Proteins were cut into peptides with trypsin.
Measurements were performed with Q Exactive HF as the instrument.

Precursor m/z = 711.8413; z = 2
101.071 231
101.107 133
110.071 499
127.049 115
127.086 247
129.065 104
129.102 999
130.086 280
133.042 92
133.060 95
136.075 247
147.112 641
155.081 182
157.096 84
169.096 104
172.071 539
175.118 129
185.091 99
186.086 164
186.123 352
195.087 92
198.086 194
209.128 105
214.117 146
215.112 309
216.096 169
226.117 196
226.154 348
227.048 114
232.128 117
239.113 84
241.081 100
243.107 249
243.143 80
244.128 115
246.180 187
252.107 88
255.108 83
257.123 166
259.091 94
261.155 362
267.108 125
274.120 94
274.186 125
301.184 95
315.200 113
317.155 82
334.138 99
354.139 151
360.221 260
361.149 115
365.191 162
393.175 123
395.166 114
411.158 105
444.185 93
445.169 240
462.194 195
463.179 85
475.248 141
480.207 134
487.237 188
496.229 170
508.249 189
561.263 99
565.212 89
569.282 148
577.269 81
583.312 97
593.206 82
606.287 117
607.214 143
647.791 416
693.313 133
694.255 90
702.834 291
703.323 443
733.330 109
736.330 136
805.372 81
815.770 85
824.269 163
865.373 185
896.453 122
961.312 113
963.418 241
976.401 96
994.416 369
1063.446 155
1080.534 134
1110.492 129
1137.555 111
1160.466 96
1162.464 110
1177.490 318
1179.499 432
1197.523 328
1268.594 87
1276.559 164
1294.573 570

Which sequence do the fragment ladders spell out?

In neutral form, the 2+ precursor at m/z 711.8413 has a mass of 1421.668 Da.

Take water plus a proton (19.018) as the start and read the y series from the C-terminus:
y1 147.112: +128.094 = K
y2 246.180: +99.068 = V
y3 360.221: +114.041 = N
y 733.330: +373.109 = a stretch that the mass alone does not identify
y 963.418: +230.088 = a gap that fits E + T (order open)
y 1110.492: +147.074 = F
y 1197.523: +87.031 = S
y 1294.573: +97.050 = P
From the last y ion to the intact peptide (MH+): 128.10 = K

b ions, from the N-terminus, starting at a proton (1.007):
b2 226.154: +225.147 = a gap that fits K + P (order open)
b 805.372: +579.218 = a stretch that the mass alone does not identify
b 1063.446: +258.074 = possibly E + E
b 1177.490: +114.044 = N
b 1276.559: +99.069 = V
Beyond the last b ion, up to the whole peptide (MH+, less water): 128.11 = K

Joining the ladders at b 805.372 and y 733.330: 115.02 = D

Combined: KPSF{230.088}D{258.074}NVK. These steps give only the mass of each gap.

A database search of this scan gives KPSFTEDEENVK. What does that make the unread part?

230.088 Da is TE, whose residues add up to 230.090.
258.074 Da is EE, whose residues add up to 258.085.
Its calculated mass is 1421.667 Da, and the precursor gives 1421.668.

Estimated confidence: firm, 99%
Marked peaks: 101.107: a1, 129.102: y1-H2O, 130.086: y1-NH3, 147.112: y1, 209.128: b2-NH3, 226.154: b2, 246.180: y2, 360.221: y3, 647.791: y11++, 702.834: precursor-H2O++, 703.323: precursor-NH3++, 733.330: y6, 805.372: b7, 963.418: y8, 1063.446: b9, 1110.492: y9, 1160.466: b10-NH3, 1177.490: b10, 1179.499: y10-H2O, 1197.523: y10, 1276.559: b11, 1294.573: y11